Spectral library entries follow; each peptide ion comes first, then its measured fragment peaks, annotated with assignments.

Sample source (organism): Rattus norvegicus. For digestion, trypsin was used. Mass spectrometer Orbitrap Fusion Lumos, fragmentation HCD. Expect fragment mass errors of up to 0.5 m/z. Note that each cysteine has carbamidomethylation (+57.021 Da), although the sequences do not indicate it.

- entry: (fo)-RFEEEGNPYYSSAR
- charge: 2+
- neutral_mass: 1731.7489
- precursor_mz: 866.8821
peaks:
120.08 | 0.14 [F immonium]
136.04 | 0.19 [Y immonium]
142.14 | 0.09
158.06 | 0.10 [y1-NH3+]
160.00 | 0.15
175.08 | 0.40 [y1+]
176.14 | 0.17
177.99 | 1.00
179.07 | 0.14
185.12 | 0.18 [b1+]
210.04 | 0.66
211.08 | 0.10
212.05 | 0.18
226.21 | 0.08
229.18 | 0.11 [y2-NH3+]
233.11 | 0.12
246.18 | 0.15 [y2+]
259.14 | 0.12
260.04 | 0.29
261.12 | 0.32
262.14 | 0.09
287.11 | 0.10
315.20 | 0.13 [b2-NH3+ or y3-H2O+]
420.12 | 0.12 [y4+]
433.21 | 0.08 [a3+]
461.14 | 0.12 [b3+]
583.37 | 0.11 [y5+]
590.28 | 0.11 [b4+]
691.45 | 0.10
719.24 | 0.14 [b5+]
822.44 | 0.09
843.38 | 0.27 [y7+]
844.48 | 0.15 [y7+ M+1]
857.82 | 0.12 [p-H2O++]
890.29 | 0.34 [b7+]
891.19 | 0.11 [b7+ M+1]
1014.43 | 0.16 [y9+]
1122.84 | 0.09
1143.57 | 0.12 [y10+]
1150.42 | 0.10 [b9+]
END
Reliability: 85%